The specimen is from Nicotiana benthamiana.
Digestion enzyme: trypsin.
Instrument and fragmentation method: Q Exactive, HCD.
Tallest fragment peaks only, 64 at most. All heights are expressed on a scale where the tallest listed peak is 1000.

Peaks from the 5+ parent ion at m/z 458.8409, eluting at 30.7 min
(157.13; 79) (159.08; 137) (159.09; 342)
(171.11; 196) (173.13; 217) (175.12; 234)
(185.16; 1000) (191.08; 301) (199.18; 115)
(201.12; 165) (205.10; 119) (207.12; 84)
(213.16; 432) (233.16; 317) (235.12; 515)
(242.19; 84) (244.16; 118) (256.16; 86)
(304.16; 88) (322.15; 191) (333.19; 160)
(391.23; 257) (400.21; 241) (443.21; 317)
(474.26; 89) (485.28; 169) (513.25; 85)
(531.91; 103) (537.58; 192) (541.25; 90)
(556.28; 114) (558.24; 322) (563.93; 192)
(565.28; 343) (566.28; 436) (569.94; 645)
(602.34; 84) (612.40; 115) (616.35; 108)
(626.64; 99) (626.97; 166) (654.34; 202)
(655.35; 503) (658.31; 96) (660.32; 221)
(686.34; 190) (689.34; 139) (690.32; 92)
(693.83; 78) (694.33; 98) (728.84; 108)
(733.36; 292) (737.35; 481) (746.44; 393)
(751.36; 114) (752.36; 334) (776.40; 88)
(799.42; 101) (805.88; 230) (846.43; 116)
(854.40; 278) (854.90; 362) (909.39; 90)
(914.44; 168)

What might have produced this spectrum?
VLVTGLPHSASWQDLKDHMR (0.99)

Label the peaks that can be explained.
y1 175.12
y3 443.21
y4 558.24
y5 686.34
y6 799.42
y6(2+) 400.21
y7 914.44
y10(2+) 658.31
y11(2+) 693.83
y12(2+) 737.35
y13(2+) 805.88
y13(3+) 537.58
y14(2+) 854.40
y14(3+) 569.94
y16(3+) 626.64
y17(3+) 660.32
b2 213.16
y8-NH3(2+) 513.25
y12-NH3(2+) 728.84
a2 185.16
internal-TG 159.08
internal-GL 171.11
internal-VT-CO 173.13
internal-VT 201.12
internal-PH-CO 207.12
internal-PH 235.12
internal-LK 242.19
imm(W) 159.09
y16(3+) iso1 626.97
y11(2+) iso1 694.33
y14(2+) iso1 854.90

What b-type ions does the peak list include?
b2.

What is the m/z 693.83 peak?
m/z 693.83, ion y11(2+), the last 11 residues (ASWQDLKDHMR), charge 2+.